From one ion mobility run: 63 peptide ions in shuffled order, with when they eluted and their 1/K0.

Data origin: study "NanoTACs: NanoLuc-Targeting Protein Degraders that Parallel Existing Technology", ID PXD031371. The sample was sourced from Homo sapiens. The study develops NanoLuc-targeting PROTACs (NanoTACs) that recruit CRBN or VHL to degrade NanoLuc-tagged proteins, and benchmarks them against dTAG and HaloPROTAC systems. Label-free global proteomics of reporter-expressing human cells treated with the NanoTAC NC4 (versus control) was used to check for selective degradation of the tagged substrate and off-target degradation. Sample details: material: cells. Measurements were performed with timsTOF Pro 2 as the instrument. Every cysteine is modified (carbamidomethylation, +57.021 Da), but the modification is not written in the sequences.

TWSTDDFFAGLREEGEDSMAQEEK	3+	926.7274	99.3	0.955
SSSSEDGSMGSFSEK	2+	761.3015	42.1	0.956
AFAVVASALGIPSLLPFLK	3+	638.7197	118.2	0.986
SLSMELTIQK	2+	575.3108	69.9	0.876
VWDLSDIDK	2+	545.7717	80.8	0.852
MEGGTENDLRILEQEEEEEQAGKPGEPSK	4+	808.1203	75.7	0.983
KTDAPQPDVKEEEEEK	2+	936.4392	16.9	1.085
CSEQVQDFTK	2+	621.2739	42.3	0.896
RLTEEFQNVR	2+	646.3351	45.6	0.930
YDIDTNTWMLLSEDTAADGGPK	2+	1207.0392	102.9	1.221
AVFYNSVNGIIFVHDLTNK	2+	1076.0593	98.6	1.291
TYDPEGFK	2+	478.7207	45.0	0.793
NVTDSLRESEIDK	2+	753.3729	51.6	1.000
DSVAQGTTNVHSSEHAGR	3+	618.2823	12.9	0.849
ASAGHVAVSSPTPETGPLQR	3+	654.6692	51.8	0.833
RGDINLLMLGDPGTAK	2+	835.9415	82.1	1.071
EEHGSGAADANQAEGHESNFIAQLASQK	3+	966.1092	71.4	1.043
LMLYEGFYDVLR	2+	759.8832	106.0	1.032
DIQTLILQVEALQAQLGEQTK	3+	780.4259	117.7	0.997
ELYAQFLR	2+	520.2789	77.2	0.856
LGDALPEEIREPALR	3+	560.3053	76.0	0.828
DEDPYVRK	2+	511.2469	14.3	0.805
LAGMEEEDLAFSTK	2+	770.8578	78.3	1.014
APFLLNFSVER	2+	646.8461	96.7	0.940
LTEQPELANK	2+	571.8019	40.2	0.878
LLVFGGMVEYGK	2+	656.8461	92.3	0.987
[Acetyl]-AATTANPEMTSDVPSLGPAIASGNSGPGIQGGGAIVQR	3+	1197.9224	99.2	1.153
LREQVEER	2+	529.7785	12.1	0.845
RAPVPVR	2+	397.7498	12.1	0.741
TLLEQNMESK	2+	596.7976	47.6	0.902
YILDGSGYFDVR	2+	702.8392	91.0	0.985
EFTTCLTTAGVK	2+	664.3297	63.8	0.946
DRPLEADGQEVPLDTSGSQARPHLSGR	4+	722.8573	60.2	0.996
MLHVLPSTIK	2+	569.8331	59.9	0.888
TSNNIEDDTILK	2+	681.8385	59.4	0.938
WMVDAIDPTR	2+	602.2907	80.4	0.880
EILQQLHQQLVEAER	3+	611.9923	85.2	0.854
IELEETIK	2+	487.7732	56.6	0.827
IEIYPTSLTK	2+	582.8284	91.2	0.877
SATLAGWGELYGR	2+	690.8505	85.3	0.976
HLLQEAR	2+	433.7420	13.4	0.802
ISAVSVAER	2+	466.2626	41.9	0.794
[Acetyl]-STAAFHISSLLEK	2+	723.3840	93.4	1.022
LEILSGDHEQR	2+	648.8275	44.1	0.953
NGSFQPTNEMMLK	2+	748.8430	68.2	0.984
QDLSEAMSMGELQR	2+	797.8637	77.7	1.011
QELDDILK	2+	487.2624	67.4	0.837
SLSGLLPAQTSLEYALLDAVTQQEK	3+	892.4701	114.2	1.085
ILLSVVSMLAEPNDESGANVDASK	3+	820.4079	104.1	1.063
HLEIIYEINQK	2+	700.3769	67.1	0.961
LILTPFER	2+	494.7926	79.4	0.823
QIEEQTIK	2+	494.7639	33.7	0.798
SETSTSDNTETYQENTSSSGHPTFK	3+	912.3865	45.0	0.941
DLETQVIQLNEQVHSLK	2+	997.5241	94.0	1.235
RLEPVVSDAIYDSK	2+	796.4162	63.7	1.052
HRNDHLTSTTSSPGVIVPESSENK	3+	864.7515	45.0	0.958
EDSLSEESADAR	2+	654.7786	38.5	0.915
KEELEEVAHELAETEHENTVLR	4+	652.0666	86.0	0.891
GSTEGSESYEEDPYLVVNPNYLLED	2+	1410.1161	109.8	1.362
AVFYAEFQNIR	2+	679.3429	85.2	0.972
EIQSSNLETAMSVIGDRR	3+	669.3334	82.3	0.927
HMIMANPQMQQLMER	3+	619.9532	74.3	0.801
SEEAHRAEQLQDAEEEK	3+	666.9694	37.2	0.857